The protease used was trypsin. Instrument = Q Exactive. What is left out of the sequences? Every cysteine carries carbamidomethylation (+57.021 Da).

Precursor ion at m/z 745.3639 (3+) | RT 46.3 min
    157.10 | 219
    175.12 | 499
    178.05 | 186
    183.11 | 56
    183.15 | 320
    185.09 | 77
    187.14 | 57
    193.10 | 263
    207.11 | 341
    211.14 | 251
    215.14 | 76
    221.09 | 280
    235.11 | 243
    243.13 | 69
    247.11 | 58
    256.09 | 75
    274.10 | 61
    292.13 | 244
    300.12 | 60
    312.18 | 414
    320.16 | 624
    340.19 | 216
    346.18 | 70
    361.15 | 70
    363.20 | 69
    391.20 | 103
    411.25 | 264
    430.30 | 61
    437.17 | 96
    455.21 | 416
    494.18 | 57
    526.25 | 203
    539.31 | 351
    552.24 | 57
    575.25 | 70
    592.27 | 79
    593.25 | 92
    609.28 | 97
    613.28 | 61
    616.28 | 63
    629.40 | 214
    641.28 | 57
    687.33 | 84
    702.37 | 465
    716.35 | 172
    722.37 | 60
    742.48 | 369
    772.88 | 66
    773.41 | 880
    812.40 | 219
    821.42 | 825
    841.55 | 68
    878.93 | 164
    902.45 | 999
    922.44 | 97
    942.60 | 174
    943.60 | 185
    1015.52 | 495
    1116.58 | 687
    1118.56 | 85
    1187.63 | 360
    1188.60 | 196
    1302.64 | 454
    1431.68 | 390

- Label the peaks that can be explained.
  175.12 is y1 +R, 312.18 is y2 +H, 411.25 is y3 +V, 539.31 is y4 +Q, 702.37 is y5 +Y, 773.41 is y6 +A, 902.45 is y7 +E, 1015.52 is y8 +L, 1116.58 is y9 +T, 1187.63 is y10 +A, 1302.64 is y11 +D, 1431.68 is y12 +E, 716.35 is y12 2+, 772.88 is y13 2+ +L, 821.42 is y14 2+ +P, 878.93 is y15 2+ +D, 922.44 is y16 2+ +S, 157.10 is b2 +VG, 320.16 is b3 +Y, 391.20 is b4 +A, 593.25 is b6 +SD, 812.40 is y14-H2O 2+, 575.25 is b6-H2O, 363.20 is a4, 183.15 is int(PL-CO), 187.14 is int(TL-CO), 193.10 is int(GY-CO), 207.11 is int(YA-CO), 211.14 is int(PL), 215.14 is int(TL), 221.09 is int(GY), 235.11 is int(YA), 243.13 is int(LE), 256.09 is int(ASD-H2O), 274.10 is int(ASD), 292.13 is int(YQ), 300.12 is int(SDP), 340.19 is int(PLE), 437.17 is int(YASD), 455.21 is int(DPLE), 526.25 is int(PLEDA)

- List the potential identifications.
  VGYASDPLEDATLEAYQVHR
Probability correct: 99%

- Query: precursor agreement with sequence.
  The expected m/z is 745.3623, making the error +2.1 ppm.